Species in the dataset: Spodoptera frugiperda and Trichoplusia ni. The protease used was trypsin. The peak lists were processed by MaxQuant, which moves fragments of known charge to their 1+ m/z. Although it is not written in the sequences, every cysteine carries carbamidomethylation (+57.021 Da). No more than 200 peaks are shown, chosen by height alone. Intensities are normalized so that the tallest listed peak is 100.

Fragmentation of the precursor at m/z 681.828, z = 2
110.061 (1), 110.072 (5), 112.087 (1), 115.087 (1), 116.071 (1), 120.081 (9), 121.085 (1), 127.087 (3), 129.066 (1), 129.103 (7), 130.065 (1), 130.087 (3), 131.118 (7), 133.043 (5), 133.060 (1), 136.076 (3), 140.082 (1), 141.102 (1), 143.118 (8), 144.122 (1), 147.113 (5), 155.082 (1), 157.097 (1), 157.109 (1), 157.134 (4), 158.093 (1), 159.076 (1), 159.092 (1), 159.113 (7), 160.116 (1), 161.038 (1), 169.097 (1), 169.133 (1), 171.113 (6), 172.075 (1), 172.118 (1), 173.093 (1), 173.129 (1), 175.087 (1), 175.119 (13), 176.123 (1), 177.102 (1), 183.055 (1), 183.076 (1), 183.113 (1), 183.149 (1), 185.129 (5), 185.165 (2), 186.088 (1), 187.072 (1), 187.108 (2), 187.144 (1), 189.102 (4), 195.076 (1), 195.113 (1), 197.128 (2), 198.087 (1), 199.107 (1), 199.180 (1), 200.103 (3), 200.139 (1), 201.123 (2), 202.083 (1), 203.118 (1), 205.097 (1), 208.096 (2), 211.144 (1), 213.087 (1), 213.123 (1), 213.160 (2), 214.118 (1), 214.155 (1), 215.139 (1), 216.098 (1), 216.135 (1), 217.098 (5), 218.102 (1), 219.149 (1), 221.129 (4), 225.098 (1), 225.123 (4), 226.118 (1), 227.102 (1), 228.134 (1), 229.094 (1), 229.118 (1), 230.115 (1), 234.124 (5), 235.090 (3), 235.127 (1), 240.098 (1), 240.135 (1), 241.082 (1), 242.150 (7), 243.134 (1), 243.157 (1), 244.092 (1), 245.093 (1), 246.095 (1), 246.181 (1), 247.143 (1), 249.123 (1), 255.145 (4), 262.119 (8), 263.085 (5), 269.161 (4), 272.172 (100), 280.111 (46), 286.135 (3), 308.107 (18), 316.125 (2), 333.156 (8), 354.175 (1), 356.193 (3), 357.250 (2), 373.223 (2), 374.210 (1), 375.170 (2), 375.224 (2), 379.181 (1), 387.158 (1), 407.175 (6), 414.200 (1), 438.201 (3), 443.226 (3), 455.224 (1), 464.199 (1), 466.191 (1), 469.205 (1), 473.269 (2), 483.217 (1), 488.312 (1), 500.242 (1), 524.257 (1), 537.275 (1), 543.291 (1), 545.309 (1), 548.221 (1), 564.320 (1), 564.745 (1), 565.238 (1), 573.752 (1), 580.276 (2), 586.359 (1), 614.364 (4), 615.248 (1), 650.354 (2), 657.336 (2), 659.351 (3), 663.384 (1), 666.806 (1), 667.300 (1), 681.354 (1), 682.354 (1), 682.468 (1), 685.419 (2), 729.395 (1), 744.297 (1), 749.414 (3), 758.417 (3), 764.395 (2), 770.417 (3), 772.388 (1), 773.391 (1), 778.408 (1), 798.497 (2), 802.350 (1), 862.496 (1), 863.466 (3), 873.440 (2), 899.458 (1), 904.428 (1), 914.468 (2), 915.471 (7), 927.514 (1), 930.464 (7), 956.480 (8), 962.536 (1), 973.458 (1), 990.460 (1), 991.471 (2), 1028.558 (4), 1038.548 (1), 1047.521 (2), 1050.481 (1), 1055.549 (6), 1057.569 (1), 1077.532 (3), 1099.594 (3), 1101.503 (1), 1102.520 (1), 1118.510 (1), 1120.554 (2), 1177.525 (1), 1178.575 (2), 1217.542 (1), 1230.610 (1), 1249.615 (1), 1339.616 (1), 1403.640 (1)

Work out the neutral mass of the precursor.
1361.641 Da [(m/z − 1.00728) × 2].

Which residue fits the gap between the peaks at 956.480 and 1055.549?
For a gap of 99.069, the match is valine (V), with residue mass 99.068.

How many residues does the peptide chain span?
Number of residues: 12.

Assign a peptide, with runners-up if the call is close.
CFVGEINGVDPR (near certain, 99%)

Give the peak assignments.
{"272.17": "y_2", "280.11": "a_2", "308.11": "b_2", "175.12": "y_1", "120.08": "Imm-F", "956.48": "y_9", "129.10": "int. VG-CO", "1055.55": "y_10", "407.18": "b_3", "133.04": "a_1", "255.15": "y_2-NH3", "225.12": "int. EI-H2O", "770.42": "y_7", "657.34": "y_6", "379.18": "a_3", "219.15": "int. FV-CO", "158.09": "y_1-NH3", "464.20": "b_4", "228.13": "int. IN", "899.46": "y_8", "157.10": "int. VG", "543.29": "y_5", "187.07": "int. GE", "215.14": "int. EI-CO", "414.20": "int. GEIN", "121.09": "Imm-F iso1", "112.09": "Imm-R-NH3", "213.09": "int. DP", "247.14": "int. FV", "200.14": "int. IN-CO", "176.12": "y_1 iso1", "157.11": "y_1-H2O", "243.13": "int. EI", "159.08": "int. GE-CO", "802.35": "b_7-H2O"}

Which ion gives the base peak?
The ion observed at m/z 272.172 is y_2. It represents the last 2 residues (PR), charge 1+.